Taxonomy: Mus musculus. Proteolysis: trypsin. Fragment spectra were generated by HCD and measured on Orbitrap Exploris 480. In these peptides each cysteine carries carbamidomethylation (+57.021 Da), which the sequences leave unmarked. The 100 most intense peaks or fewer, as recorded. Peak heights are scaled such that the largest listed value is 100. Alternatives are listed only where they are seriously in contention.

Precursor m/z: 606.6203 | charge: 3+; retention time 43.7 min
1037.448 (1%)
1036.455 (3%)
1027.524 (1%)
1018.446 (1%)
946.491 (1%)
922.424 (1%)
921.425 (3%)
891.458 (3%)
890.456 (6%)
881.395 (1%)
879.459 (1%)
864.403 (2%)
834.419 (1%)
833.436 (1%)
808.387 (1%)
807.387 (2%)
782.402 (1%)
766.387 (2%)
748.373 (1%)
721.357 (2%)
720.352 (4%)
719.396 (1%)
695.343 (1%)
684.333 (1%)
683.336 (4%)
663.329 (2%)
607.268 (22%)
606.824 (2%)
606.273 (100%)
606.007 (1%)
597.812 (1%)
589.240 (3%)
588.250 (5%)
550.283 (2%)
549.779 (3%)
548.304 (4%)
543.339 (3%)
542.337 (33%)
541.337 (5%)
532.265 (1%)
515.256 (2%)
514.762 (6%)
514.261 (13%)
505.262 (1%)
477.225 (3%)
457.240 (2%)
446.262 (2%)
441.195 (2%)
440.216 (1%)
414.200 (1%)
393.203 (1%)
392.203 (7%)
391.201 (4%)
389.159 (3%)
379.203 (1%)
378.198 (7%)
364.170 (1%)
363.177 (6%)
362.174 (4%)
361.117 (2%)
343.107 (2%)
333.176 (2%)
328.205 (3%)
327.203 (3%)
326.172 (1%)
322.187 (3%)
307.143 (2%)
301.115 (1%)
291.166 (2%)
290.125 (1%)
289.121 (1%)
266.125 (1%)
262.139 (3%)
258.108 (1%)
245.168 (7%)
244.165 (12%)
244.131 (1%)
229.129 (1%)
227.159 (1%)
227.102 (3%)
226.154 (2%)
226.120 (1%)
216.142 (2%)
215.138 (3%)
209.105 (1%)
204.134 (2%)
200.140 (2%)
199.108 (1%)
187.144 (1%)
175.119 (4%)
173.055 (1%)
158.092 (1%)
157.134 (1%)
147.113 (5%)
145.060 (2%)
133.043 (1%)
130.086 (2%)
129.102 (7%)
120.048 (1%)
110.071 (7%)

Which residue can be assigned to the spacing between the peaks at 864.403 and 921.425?
They sit 57.022 apart, and that matches glycine (G) (residue mass 57.021).

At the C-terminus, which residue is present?
Lysine, symbol K.

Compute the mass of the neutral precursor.
From (m/z − 1.00728) × 3 we get 1816.839 Da.

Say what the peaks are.
129.102 -> y(1)-H2O | 130.086 -> y(1)-NH3 | 147.113 -> y(1) | 200.140 -> b(2) | 204.134 -> y(2) | 291.166 -> y(3) | 326.172 -> int PEV | 378.198 -> y(4) | 379.203 -> y(4) iso1 | 440.216 -> b(4)-NH3 | 441.195 -> int PEVN[Deamidated] | 457.240 -> b(4) | 548.304 -> y(6) | 663.329 -> y(7) | 683.336 -> b(6) | 684.333 -> b(6) iso1 | 720.352 -> y(8) | 721.357 -> y(8) iso1 | 782.402 -> b(7) | 807.387 -> y(9) | 808.387 -> y(9) iso1 | 864.403 -> y(10) | 921.425 -> y(11) | 922.424 -> y(11) iso1 | 1018.446 -> y(12)-H2O | 1036.455 -> y(12)

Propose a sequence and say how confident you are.
AKQEPEVN[Deamidated]GGSGDAVSSGK
Match confidence: confident, 99%

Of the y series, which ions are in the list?
y1, y2, y3, y4, y6, y7, y8, y9, y10, y11 and y12.